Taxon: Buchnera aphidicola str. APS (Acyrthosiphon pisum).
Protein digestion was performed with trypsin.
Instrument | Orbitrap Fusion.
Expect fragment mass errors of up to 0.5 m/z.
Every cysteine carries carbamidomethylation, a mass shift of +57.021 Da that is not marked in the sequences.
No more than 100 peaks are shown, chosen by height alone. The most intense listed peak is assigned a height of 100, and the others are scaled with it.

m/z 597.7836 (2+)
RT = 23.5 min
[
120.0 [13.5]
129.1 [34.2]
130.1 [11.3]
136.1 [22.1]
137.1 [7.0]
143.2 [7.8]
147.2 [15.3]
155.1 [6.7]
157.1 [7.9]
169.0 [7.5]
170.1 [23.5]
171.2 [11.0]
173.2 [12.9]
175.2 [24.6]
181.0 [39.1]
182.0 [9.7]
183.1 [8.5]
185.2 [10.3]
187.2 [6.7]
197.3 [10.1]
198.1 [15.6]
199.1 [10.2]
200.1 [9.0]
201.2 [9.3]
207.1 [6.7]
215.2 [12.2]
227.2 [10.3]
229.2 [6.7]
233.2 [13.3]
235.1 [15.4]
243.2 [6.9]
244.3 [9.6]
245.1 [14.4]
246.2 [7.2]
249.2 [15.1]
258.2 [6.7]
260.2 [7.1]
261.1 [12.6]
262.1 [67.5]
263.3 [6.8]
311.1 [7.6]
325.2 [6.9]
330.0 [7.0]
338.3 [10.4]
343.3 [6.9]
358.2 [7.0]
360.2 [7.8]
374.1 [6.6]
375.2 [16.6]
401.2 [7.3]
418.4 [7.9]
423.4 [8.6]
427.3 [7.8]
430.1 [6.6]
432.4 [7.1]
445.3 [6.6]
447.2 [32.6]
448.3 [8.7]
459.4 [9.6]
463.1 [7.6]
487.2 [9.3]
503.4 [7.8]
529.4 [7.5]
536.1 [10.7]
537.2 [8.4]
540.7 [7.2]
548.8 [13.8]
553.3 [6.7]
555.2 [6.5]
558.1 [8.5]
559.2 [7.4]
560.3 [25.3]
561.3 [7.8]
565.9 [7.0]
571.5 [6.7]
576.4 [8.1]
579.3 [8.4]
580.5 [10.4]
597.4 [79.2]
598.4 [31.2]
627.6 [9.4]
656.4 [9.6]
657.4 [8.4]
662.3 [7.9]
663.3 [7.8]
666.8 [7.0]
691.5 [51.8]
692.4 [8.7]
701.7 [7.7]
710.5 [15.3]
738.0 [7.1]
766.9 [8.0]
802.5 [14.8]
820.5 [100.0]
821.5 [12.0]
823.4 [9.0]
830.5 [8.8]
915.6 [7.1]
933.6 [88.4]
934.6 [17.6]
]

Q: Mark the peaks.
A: y1 = 175.2, y2 = 246.2, y3 = 360.2, y4 = 447.2, y5 = 560.3, y6 = 691.5, y7 = 820.5, y8 = 933.6, b2 = 262.1, b3 = 375.2, y1-H2O = 157.1, y2-NH3 = 229.2, y3-NH3 = 343.3, y7-H2O = 802.5, y8-H2O = 915.6, b2-NH3 = 245.1, b3-NH3 = 358.2, b4-NH3 = 487.2, y4 iso1 = 448.3, y5 iso1 = 561.3, y6 iso1 = 692.4, y7 iso1 = 821.5, y8 iso1 = 934.6

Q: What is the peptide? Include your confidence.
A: NM[Oxidation]IEMISNAR - near certain

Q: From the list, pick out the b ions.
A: b2 and b3.

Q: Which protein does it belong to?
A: Flagellar basal-body rod protein FlgF (flgF, P57423), residues 208 to 217.

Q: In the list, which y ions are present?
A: y1, y2, y3, y4, y5, y6, y7 and y8.

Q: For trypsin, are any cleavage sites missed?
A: The peptide contains none.